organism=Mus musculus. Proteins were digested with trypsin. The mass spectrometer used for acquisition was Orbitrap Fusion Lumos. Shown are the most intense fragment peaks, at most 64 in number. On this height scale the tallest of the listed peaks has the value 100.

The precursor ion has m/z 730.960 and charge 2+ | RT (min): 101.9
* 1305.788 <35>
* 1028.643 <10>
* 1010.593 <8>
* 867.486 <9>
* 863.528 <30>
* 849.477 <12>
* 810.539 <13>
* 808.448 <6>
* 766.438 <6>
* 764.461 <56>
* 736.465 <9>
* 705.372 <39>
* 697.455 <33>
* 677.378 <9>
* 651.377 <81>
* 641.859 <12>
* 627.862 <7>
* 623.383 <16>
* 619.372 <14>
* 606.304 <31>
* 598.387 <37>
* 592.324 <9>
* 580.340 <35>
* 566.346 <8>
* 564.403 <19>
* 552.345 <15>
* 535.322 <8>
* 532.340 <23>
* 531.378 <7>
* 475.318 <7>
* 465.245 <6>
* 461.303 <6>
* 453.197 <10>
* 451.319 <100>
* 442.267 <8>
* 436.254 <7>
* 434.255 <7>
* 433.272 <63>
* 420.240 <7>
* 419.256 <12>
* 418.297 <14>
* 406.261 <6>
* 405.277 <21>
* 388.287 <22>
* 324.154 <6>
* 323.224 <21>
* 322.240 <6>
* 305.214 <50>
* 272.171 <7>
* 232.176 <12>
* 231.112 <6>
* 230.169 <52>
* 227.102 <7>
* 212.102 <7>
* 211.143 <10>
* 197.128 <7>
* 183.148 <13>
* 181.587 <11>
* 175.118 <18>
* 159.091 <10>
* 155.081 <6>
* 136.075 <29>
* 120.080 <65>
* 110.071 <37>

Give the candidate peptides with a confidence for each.
[TMTpro]-QFAIVFK[TMTpro]
Probability: 0.99
Also possible: none found

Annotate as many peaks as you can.
y1 +K[TMTpro] at 451.319, y2 +F at 598.387, y3 +V at 697.455, y4 +I at 810.539, y6 +FA at 1028.643, b1 +[TMTpro]-Q at 433.272, b2 +F at 580.340, b3 +A at 651.377, b4 +I at 764.461, b5 +V at 863.528, b6 +F at 1010.593, a1 at 405.277, a2 at 552.345, a3 at 623.383, a4 at 736.465, immonium F at 120.080, cleaved tag at 305.214